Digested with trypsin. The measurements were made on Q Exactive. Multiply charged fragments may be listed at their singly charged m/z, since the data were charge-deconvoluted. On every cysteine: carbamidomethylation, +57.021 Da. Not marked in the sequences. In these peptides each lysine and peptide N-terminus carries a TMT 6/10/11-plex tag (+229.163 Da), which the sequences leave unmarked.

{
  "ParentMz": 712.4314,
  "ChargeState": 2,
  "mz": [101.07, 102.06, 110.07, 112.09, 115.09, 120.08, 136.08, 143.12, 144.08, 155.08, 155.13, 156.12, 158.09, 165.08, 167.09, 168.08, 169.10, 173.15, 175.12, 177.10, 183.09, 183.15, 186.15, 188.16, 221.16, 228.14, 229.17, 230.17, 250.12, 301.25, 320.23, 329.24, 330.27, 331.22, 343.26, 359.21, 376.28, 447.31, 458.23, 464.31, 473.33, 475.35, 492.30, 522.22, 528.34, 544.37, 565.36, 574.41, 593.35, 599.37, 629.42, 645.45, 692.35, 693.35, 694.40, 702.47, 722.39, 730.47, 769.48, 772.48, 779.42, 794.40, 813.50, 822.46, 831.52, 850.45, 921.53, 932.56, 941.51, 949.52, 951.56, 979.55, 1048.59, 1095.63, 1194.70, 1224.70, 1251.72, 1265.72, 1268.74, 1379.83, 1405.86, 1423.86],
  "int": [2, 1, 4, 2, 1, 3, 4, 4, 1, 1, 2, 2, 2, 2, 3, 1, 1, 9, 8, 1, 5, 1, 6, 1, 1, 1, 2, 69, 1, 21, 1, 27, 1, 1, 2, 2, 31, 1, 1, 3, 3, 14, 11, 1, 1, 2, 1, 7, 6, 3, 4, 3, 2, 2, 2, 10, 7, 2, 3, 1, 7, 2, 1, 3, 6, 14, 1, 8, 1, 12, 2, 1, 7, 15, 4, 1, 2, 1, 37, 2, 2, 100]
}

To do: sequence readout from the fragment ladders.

The precursor's neutral mass is 1422.848 Da, given m/z 712.4314 and charge 2+.

The y-ion series, read from the C-terminus, with a start of 19.018 (water plus a proton):
y1 376.28: +357.26 = K(+229.16)
y2 475.35: +99.07 = V
y3 574.41: +99.06 = V
y4 645.45: +71.04 = A
y5 702.47: +57.02 = G
y6 831.52: +129.05 = E
y7 932.56: +101.04 = T
y8 1095.63: +163.07 = Y
Last y -> MH+ (whole peptide): 328.23 = V with the terminal +229.16

b ladder as read from the N-terminus, with a proton (1.007) as the base:
b1 329.24: +328.23 = V with the terminal +229.16
b2 492.30: +163.06 = Y
b3 593.35: +101.05 = T
b4 722.39: +129.04 = E
b5 779.42: +57.03 = G
b6 850.45: +71.03 = A
b7 949.52: +99.07 = V
b8 1048.59: +99.07 = V
From the end of the b ladder to the whole peptide (MH+, less water): 357.25 = K(+229.16)

Matched to VYTEGAVVK, 1422.849 Da calc.

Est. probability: 0.99
Fragment matches: p at 1423.86, tag ion at 230.17, y1 at 376.28, b1 at 329.24, a1 at 301.25, y8 at 1095.63, y2 at 475.35, b6 at 850.45, b7 at 949.52, b2 at 492.30, y5 at 702.47, y7 at 932.56, b8 at 1048.59, b5 at 779.42, b4 at 722.39, y3 at 574.41, y6 at 831.52, b3 at 593.35, Y immonium at 136.08, a6 at 822.46, a2 at 464.31, y4 at 645.45, a4 at 694.40, E immonium at 102.06, int(GAV) at 228.14, y6-H2O at 813.50, a7 at 921.53, a3 at 565.36